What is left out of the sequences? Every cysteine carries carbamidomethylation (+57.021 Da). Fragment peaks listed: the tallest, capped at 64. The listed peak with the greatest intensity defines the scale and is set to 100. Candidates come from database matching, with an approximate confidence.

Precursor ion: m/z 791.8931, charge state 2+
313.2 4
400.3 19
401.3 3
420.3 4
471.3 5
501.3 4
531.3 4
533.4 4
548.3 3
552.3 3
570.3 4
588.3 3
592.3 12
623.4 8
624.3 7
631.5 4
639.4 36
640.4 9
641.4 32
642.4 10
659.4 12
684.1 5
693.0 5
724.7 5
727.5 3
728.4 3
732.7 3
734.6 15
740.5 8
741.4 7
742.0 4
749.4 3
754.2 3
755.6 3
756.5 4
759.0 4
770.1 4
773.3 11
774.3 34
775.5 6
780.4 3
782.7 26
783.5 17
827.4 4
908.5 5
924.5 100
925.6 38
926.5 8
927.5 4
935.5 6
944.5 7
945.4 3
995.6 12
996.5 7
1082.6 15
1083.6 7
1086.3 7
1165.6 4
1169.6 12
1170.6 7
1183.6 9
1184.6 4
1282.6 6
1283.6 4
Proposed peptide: TPSQSSAPSTPAAPQR
ID confidence: 0.99
PTMs: none
Formula: C65H107N21O25
Calculated mass: 1581.7747 Da
Bonds covered: 10 of 15
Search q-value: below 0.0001
Precursor neutral mass: 1581.772 Da
Order not shown by the fragments: T1-P2, S3-Q4, P11-A12, P14-R16
Ion assignments: 924.5 = y9+, 925.6 = y9+ 13C, 639.4 = y6+, 641.4 = b7-H2O+, 782.7 = precursor-H2O++, 400.3 = y3+, 1082.6 = y11+, 659.4 = b7+, 1169.6 = y12+, 995.6 = y10+, 640.4 = y6+ 13C, 1183.6 = b13+, 740.5 = y7+, 996.5 = y10+ 13C, 1170.6 = y12+ 13C, 1083.6 = y11+ 13C, 944.5 = b10+, 471.3 = y4+, 693.0 = y14++, 827.4 = y8+, 570.3 = b6-H2O+, 1165.6 = b13-H2O+, 501.3 = b5+, 1184.6 = b13+ 13C, 756.5 = b8+, 588.3 = b6+, 401.3 = y3+ 13C, 945.4 = b10+ 13C

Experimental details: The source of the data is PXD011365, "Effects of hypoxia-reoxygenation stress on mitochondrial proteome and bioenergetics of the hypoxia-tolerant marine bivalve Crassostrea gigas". The sample is from Magallana gigas. Experimental condition: material: gill mitochondria; extract: phosphoprotein-enriched mitochondrial proteins. Cleavage enzyme: trypsin. Low-resolution MS/MS; allow 0.5 m/z on fragment masses.